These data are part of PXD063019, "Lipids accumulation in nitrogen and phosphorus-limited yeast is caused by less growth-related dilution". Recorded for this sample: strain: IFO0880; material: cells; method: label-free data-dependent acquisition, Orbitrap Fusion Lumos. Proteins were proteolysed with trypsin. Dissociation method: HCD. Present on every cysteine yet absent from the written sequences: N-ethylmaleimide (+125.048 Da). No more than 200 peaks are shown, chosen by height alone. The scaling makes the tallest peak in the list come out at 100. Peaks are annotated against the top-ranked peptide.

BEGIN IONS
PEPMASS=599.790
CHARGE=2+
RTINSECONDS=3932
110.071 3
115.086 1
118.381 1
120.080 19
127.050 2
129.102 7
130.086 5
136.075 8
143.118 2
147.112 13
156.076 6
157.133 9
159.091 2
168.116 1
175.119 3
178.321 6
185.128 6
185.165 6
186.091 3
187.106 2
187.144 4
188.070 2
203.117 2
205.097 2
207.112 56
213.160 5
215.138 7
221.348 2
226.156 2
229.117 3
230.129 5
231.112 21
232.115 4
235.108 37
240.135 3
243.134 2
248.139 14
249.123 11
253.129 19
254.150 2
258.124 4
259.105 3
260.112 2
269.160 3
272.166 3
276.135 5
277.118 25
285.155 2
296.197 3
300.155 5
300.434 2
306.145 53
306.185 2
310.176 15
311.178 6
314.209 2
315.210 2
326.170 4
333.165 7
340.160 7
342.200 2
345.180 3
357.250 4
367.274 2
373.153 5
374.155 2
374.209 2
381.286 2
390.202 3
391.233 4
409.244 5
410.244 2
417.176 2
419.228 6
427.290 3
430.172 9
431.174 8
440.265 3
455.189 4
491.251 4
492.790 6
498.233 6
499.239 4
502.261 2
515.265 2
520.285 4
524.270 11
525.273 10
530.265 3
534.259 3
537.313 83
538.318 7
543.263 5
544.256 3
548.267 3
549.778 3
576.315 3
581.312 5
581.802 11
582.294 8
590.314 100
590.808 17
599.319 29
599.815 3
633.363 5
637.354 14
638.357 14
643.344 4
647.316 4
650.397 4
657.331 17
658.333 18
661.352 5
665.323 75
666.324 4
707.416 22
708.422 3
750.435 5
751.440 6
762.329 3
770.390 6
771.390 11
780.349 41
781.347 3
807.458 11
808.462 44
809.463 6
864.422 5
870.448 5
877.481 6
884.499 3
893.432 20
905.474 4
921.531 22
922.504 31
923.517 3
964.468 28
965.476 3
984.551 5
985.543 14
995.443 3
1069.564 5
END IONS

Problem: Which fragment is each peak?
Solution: 156.076 y1, 253.129 y2, 340.160 y3, 455.189 y4, 665.323 y6, 333.165 y6 2+, 780.349 y7, 893.432 y8, 964.468 y9, 235.108 b2, 306.145 b3, 419.228 b4, 534.259 b5, 647.316 y6-H2O, 207.112 a2, 391.233 a4, 300.155 AID internal, 326.170 IDP internal, 110.071 immonium H, 120.080 immonium F, 666.324 y6 isotope, 781.347 y7 isotope, 965.476 y9 isotope

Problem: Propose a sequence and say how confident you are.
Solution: SFAIDPLDSPH (prob. 99%)

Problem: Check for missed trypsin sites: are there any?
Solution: None present.

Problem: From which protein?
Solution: Cytosol aminopeptidase family, catalytic domain-domain containing protein (AAT19DRAFT_12096, A0A2T0AFA6, Rhodotorula toruloides), residues 117 to 127; it is shared, with other genes numbering 3.